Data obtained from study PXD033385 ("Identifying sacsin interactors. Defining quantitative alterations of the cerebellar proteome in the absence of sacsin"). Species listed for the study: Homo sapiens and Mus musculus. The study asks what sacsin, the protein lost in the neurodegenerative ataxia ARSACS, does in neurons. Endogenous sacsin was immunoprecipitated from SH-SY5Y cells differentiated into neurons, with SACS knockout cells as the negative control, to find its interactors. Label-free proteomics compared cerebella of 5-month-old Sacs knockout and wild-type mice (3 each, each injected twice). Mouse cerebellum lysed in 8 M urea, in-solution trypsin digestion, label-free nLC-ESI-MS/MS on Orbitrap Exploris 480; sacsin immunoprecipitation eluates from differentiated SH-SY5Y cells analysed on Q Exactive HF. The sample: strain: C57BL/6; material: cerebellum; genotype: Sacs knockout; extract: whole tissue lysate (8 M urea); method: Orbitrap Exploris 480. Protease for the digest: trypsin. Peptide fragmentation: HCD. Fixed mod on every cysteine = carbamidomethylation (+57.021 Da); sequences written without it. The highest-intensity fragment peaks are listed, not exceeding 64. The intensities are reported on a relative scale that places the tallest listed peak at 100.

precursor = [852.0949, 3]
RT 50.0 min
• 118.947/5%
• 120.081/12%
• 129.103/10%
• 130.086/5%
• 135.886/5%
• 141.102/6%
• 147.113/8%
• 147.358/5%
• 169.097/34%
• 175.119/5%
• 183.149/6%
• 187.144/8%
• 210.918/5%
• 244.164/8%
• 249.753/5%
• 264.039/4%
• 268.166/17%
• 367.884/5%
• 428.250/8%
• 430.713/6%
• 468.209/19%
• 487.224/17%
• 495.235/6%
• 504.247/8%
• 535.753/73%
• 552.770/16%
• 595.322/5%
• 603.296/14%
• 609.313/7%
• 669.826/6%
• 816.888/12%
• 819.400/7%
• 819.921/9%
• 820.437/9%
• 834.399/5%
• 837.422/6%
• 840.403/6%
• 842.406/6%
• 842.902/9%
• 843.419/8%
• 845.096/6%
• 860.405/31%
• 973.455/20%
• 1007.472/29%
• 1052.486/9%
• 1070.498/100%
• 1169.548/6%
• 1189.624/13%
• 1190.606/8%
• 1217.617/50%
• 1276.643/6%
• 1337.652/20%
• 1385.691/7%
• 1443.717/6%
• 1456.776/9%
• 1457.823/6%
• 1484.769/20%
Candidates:
#1 LTRESGTDFPIPAVPPGTDPETEK, probability 0.90
Modifications: none | Theoretical neutral mass: 2553.2599 Da | Explained intensity: 77% | Backbone bonds with an ion: 9 of 23 | Measured neutral mass: 2553.263 Da | Residues the ladder does not order: L1-D8, P12-A13, P16-D19, P20-E23
What each peak is: 147.11 y1, 603.30 y5, 973.46 y9, 487.22 y9 2+, 1070.50 y10, 535.75 y10 2+, 1169.55 y11, 1337.65 y13, 860.41 b8, 430.71 b8 2+, 1007.47 b9, 504.25 b9 2+, 552.77 b10 2+, 1217.62 b11, 609.31 b11 2+, 1385.69 b13, 1484.77 b14, 129.10 y1-H2O, 130.09 y1-NH3, 1052.49 y10-H2O, 842.41 b8-H2O, 495.24 b9-H2O 2+, 187.14 a2, 1189.62 a11, 1456.78 a14, 141.10 internal PA-CO, 169.10 internal PA, 268.17 internal PAV, 468.21 internal PPGTD, 120.08 Imm-F